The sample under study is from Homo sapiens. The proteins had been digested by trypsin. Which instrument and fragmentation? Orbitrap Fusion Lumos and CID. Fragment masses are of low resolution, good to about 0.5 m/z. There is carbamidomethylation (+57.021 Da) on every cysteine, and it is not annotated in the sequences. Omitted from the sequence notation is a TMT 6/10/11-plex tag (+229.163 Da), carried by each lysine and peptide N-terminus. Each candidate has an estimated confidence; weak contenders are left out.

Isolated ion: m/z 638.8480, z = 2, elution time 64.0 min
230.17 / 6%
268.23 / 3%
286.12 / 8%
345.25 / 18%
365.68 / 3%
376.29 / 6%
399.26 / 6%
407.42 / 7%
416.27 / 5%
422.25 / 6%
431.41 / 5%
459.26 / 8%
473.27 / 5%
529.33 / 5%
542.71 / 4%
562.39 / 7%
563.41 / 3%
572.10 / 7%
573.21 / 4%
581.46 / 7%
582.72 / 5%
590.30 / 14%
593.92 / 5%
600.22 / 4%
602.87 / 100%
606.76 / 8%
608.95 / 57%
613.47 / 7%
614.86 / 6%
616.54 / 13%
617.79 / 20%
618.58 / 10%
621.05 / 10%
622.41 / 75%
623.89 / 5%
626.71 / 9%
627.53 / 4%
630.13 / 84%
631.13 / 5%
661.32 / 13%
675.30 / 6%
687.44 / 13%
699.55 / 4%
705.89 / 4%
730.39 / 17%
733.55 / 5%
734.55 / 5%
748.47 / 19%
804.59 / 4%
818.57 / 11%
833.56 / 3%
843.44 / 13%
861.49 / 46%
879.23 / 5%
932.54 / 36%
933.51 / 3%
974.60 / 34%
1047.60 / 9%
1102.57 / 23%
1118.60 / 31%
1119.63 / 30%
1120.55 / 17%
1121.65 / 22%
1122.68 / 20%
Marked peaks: 416.27 [y3] | 529.33 [y4] | 616.54 [y5] | 687.44 [y6] | 818.57 [y7] | 932.54 [y8] | 345.25 [b1] | 459.26 [b2] | 590.30 [b3] | 661.32 [b4] | 748.47 [b5] | 861.49 [b6] | 974.60 [b7] | 1102.57 [b8] | 286.12 [y2-17] | 399.26 [y3-17] | 730.39 [b5-18] | 843.44 [b6-18] | 562.39 [a3] | 833.56 [a6] | 630.13 [parent-18^2+] | 933.51 [y8 isotope]
Candidate sequences:
* DNMASLIQR | 99%
Elemental formula: C50[13C]4H94N15[15N]O17S
Calculated mass: 1275.6808 Da
Precursor mass error: +0.5 ppm
Bond coverage: 8 of 8
Source protein: 2-aminoethanethiol dioxygenase (ADO, Q96SZ5)
Protein positions: 4-12
Neutral mass: 1275.681 Da
Residues the ladder does not order: none